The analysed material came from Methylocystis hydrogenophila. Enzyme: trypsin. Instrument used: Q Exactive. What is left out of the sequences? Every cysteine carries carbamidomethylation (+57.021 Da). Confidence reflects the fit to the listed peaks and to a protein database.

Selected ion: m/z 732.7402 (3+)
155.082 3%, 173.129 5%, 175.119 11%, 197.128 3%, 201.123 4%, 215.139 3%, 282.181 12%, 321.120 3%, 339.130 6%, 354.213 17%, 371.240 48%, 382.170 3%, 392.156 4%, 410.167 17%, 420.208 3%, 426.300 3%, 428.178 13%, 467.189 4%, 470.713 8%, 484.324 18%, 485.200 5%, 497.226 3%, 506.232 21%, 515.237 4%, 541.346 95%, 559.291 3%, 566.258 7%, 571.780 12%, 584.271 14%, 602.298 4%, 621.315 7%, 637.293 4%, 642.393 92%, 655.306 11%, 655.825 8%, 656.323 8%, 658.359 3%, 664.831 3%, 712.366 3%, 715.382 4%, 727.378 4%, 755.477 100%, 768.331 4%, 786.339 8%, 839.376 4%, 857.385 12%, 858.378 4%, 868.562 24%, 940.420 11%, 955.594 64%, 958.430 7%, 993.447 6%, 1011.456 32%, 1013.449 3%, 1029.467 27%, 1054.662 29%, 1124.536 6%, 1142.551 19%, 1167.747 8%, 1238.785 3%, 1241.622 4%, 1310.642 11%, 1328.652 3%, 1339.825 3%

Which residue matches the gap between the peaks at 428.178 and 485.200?
A residue mass of 57.021, that of glycine (G), matches the observed gap of 57.022.

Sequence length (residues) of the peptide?
Number of residues: 23.

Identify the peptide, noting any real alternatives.
  DGPSAGVAMATAIVSIITGIPVR [0.99]

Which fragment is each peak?
155.082 GP internal
173.129 SI-CO internal
175.119 y1
197.128 PV internal
201.123 SI internal
215.139 IT internal
339.130 b4-H2O
354.213 y3-NH3
371.240 y3
410.167 b5-H2O
428.178 b5
467.189 b6-H2O
484.324 y4
485.200 b6
541.346 y5
566.258 b7-H2O
584.271 b7
637.293 b8-H2O
642.393 y6
655.306 b8
755.477 y7
768.331 b9-H2O
786.339 b9
839.376 b10-H2O
857.385 b10
868.562 y8
940.420 b11-H2O
955.594 y9
958.430 b11
1011.456 b12-H2O
1029.467 b12
1054.662 y10
1124.536 b13-H2O
1142.551 b13
1167.747 y11
1238.785 y12
1241.622 b14
1310.642 b15-H2O
1328.652 b15
1339.825 y13

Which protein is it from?
Lon protease (lon, A0A9W6GRN7, Methylocystis echinoides), residues 680 to 702 (shared; other genes: 1).

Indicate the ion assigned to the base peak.
The signal at m/z 755.477 corresponds to y7, namely the last 7 residues (ITGIPVR), charge 1+.